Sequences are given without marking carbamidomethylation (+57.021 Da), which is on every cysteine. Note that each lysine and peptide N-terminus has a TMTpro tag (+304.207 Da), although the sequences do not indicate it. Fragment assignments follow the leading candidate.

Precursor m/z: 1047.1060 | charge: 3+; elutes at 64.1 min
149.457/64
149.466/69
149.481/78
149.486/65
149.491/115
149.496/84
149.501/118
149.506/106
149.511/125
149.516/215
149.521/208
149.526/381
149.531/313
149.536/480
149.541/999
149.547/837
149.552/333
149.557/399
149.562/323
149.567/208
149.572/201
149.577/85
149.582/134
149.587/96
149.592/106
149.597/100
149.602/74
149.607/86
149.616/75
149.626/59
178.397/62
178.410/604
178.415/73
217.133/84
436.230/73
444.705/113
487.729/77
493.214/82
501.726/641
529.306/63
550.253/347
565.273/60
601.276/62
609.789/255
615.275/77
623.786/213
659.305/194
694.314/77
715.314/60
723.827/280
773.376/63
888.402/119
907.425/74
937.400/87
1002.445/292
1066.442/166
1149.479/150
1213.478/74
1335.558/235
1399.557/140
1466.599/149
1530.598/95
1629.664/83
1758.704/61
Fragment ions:
ion	m/z
y(3) +FNR	436.230
y(4) +E	565.273
y(5) +E	694.314
y(7) +NE	937.400
y(8) +E	1066.442
y(9) +M[+15.9949]	1213.478
y(10) +W	1399.557
y(11) +M	1530.598
b(2) +SH	529.306
b(4) +ED	773.376
b(5) +D	888.402
b(5)²⁺	444.705
b(6) +N	1002.445
b(6)²⁺	501.726
b(7)²⁺ +P	550.253
b(8)²⁺ +F	623.786
b(9)²⁺ +A	659.305
b(10)²⁺ +E	723.827
y(9)-CH4SO	1149.479
y(10)-CH4SO	1335.558
y(11)-CH4SO	1466.599
y(12)-CH4SO	1629.664
y(13)-CH4SO	1758.704
b(6)-NH3²⁺	493.214
b(8)-NH3²⁺	615.275
b(10)-NH3²⁺	715.314
Possible identities: {"SHEDDNPFAEYMWM[+15.9949]ENEEEFNR": "98%"}
Modifications: oxidation on M14 | Molecular formula: C129[13C]7H188N32[15N]2O48S2 | Calculated monoisotopic mass: 3138.2932 Da | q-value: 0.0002 | From protein: Polyadenylate-binding protein-interacting protein 2 (PAIP2, Q9BPZ3) | Protein positions: 24-45 | Species: Homo sapiens | Order not fixed by the main ion series: S1-H2, E3-D4, N16-E17, F20-R22

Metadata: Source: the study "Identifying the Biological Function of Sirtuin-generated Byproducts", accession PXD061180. Biological source: Homo sapiens. Cleaved with trypsin. Fragmentation by HCD; spectra measured on Orbitrap Fusion Lumos.